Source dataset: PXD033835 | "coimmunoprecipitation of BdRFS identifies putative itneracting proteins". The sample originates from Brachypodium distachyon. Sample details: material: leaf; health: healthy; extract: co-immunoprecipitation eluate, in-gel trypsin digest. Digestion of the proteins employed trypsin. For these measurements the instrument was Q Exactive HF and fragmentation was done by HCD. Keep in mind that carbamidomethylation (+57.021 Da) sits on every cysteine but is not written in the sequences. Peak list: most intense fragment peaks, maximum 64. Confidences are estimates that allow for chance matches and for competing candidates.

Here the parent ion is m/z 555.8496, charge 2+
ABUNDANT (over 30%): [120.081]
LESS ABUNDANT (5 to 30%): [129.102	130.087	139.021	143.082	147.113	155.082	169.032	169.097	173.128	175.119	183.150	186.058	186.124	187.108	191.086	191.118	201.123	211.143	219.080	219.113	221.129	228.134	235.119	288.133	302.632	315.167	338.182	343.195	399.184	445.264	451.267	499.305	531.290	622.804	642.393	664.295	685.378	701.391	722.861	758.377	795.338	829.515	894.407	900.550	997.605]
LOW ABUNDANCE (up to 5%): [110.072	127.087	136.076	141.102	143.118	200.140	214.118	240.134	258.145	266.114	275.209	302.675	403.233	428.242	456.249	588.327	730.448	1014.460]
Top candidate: IPAVQDLVKK [high]
Modifications: none
Elemental formula: C51H91N13O14
Theoretical neutral mass: 1109.6808 Da
Precursor error: +3.4 ppm
Explained intensity: 15%
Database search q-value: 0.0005
Source protein: Uncharacterized protein (LOC100825296, I1HKJ4)
Residues: 386-395
Protein's organism: Brachypodium distachyon
Precursor neutral mass: 1109.685 Da
Order not fixed by the main ion series: Q5-V8
Fragment assignments:
m/z 147.113: y1 +K
m/z 275.209: y2 +K
m/z 730.448: y6
m/z 829.515: y7 +V
m/z 900.550: y8 +A
m/z 997.605: y9 +P
m/z 499.305: y9 2+
m/z 211.143: b2 +IP
m/z 129.102: y1-H2O
m/z 130.087: y1-NH3
m/z 183.150: a2